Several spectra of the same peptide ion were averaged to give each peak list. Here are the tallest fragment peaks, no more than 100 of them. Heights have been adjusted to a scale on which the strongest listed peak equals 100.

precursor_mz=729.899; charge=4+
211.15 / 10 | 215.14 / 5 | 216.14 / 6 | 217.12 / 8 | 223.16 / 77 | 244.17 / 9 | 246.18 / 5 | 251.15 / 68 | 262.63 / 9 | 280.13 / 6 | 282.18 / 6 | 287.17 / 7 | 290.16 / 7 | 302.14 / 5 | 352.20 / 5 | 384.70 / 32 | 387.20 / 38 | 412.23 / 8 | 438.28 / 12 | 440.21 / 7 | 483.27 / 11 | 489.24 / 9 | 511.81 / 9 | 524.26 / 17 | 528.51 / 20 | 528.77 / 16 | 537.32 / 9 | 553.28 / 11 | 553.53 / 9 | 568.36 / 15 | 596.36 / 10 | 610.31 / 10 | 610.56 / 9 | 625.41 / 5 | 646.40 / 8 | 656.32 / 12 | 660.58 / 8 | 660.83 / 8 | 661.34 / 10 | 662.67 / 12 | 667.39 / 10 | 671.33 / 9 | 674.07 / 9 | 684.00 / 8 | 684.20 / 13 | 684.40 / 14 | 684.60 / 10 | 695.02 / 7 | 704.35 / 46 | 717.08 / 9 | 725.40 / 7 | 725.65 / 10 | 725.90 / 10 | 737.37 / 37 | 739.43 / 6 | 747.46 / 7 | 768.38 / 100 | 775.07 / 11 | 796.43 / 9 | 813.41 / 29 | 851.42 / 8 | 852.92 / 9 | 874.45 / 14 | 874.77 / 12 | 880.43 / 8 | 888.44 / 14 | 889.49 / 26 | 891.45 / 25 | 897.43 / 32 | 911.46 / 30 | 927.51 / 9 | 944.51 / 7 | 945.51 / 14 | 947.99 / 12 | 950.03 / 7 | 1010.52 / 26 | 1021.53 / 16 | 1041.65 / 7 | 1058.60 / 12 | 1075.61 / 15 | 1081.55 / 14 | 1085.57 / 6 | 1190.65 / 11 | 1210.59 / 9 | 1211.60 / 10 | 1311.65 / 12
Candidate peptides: {"HITGKPIKFLGVGEKTEALEPFHPDR": "high"}
Molecular formula: C134H210N36O37; Theoretical neutral mass: 2915.5658 Da; Intensity explained: 58%; Cleavages seen: 18 of 25; Organism: Escherichia coli; Residues whose order the peaks leave open: H1-I2, G4-K5, P6-I7, G11-V12, G13-E14, P24-R26
Fragment annotation: 387.20 y_3, 524.26 y_4, 262.63 y_4 2+, 671.33 y_5, 768.38 y_6, 384.70 y_6 2+, 897.43 y_7, 1010.52 y_8, 1081.55 y_9, 1210.59 y_10, 1311.65 y_11, 656.32 y_11 2+, 813.41 y_14 2+, 891.45 y_16 2+, 947.99 y_17 2+, 1021.53 y_18 2+, 1085.57 y_19 2+, 1190.65 y_21 2+, 889.49 y_24 3+, 251.15 b_2, 352.20 b_3, 537.32 b_5, 747.46 b_7, 438.28 b_8 2+, 511.81 b_9 2+, 568.36 b_10 2+, 646.40 b_12 2+, 739.43 b_14 2+, 674.07 b_19 3+, 717.08 b_20 3+, 440.21 y_7-H2O 2+, 223.16 a_2, 725.40 precursor-H2O 4+, 725.65 precursor-NH3 4+, 211.15 PI internal, 215.14 IT internal, 287.17 TGK internal, 302.14 TEA internal, 725.90 precursor-NH3 4+ isotope, 1211.60 y_10 isotope

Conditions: Sample from Escherichia coli. Peptide fragmentation: HCD.